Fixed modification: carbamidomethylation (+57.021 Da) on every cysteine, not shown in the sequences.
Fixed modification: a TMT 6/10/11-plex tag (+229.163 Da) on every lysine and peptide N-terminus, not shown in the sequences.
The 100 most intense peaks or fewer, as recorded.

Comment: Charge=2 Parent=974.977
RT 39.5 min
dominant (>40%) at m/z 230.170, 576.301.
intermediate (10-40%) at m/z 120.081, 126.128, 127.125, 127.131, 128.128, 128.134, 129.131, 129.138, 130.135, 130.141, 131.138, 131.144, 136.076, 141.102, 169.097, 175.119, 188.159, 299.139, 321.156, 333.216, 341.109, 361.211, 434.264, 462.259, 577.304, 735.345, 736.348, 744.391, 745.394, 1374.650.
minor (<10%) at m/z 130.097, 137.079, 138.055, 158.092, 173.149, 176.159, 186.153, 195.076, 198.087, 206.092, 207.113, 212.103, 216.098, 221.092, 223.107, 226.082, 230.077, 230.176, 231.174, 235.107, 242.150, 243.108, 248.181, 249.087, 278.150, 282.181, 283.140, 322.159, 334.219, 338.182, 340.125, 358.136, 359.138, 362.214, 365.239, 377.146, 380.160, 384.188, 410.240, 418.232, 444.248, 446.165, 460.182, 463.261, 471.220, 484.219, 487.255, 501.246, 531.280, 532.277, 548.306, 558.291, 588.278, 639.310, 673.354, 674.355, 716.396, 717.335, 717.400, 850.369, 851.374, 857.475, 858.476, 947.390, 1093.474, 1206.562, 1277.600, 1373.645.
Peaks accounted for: F immonium (120.08) | reporter ion (126.13) | reporter ion (127.13) | reporter ion (127.13) | reporter ion (128.13) | reporter ion (128.13) | reporter ion (129.13) | reporter ion (129.14) | reporter ion (130.14) | reporter ion (130.14) | reporter ion (131.14) | reporter ion (131.14) | Y immonium (136.08) | Y immonium isotope (137.08) | internal-PA-CO (141.10) | y1-NH3 (158.09) | internal-PA (169.10) | y1 (175.12) | internal-TN-H2O (198.09) | internal-FS-CO (207.11) | internal-NP (212.10) | internal-TN (216.10) | internal-ND (230.08) | intact tag (230.17) | intact tag isotope (231.17) | internal-FS (235.11) | internal-IQ (242.15) | internal-QN (243.11) | internal-PAI (282.18) | internal-NPA (283.14) | y2-NH3 (321.16) | y2-NH3 isotope (322.16) | a1 (333.22) | a1 isotope (334.22) | y2 (338.18) | internal-QND (358.14) | internal-QND isotope (359.14) | b1 (361.21) | b1 isotope (362.21) | internal-NDF (377.15) | internal-TNPA (384.19) | internal-PAIQ (410.24) | a2 (434.26) | b2-H2O (444.25) | b2 (462.26) | b2 isotope (463.26) | internal-IQND (471.22) | y3-NH3 (484.22) | y3 (501.25) | a3 (548.31) | b3-H2O (558.29) | b3 (576.30) | b3 isotope (577.30) | y4 (588.28) | internal-PAIQND (639.31) | b4 (673.35) | b4 isotope (674.36) | a5 (716.40) | y5-H2O (717.34) | a5 isotope (717.40) | y5 (735.35) | y5 isotope (736.35) | b5 (744.39) | b5 isotope (745.39) | y6 (850.37) | y6 isotope (851.37) | b6 (857.48) | b6 isotope (858.48) | y7-NH3 (947.39) | y11 (1373.65)
Sequence: MTNPAIQNDFSYYR
How sure: 0.99
Could also be: nothing close
Modified residues: only the fixed ones
Molecular formula: C84[13C]4H130N21[15N]O26S
Share of listed intensity explained: 86%
Backbone bonds with an ion: 12 of 13
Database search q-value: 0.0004
Source protein: Fam49b protein (Cyrib, B2GUZ9)
Neutral mass: 1947.939 Da

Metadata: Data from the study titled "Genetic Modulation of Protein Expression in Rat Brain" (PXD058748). Taxon: Rattus norvegicus. Sample details: material: whole brain. The protease used was trypsin. Measured on Orbitrap Fusion (HCD).